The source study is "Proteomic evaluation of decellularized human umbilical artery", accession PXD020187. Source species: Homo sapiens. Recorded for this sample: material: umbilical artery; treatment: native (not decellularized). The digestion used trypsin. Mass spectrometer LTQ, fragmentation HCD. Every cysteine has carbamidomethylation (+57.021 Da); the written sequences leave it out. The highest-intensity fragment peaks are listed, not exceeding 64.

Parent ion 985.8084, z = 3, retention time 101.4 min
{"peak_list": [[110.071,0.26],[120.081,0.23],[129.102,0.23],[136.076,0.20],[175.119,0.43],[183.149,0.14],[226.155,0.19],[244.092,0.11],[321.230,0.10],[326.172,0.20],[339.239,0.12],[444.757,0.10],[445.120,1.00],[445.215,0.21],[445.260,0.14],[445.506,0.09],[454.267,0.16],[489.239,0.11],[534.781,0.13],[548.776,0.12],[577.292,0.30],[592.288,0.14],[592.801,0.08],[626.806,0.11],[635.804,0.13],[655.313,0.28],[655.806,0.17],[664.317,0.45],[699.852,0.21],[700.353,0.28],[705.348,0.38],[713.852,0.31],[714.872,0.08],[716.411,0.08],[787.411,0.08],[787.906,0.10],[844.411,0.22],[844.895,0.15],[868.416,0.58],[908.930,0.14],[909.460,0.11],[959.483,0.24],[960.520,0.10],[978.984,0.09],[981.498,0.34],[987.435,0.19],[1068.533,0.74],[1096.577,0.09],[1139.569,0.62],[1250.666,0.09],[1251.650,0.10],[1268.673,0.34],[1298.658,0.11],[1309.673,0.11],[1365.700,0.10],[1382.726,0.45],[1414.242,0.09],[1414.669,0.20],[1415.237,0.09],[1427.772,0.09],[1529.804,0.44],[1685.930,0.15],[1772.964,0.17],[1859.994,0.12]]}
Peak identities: 110.071 Imm-H, 120.081 Imm-F, 136.076 Imm-Y, 175.119 y1+, 226.155 b2+, 244.092 int(QD), 321.230 b3-H2O+, 326.172 int(PLD), 339.239 b3+, 454.267 b4+, 548.776 b9++, 577.292 y5+, 592.288 b10++, 626.806 b11-H2O++, 635.804 b11++, 655.313 b12-H2O++, 655.806 b12-NH3++, 664.317 b12++, 705.348 y6+, 713.852 b13++, 844.411 b15++, 868.416 y7+, 908.930 b16++, 959.483 b8+, 981.498 y8+, 1068.533 y9+, 1139.569 y10+
Candidates:
1) KPLDYVQDHSSGVFNEASLYQSSIDR - 0.99
Mods: none
Elemental formula: C129H195N35O45
Precursor error: -0.4 ppm
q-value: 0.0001
Observed mass: 2954.403 Da
Order taken from the database: K1-P2, Y5-D8, F14-N15, S22-D25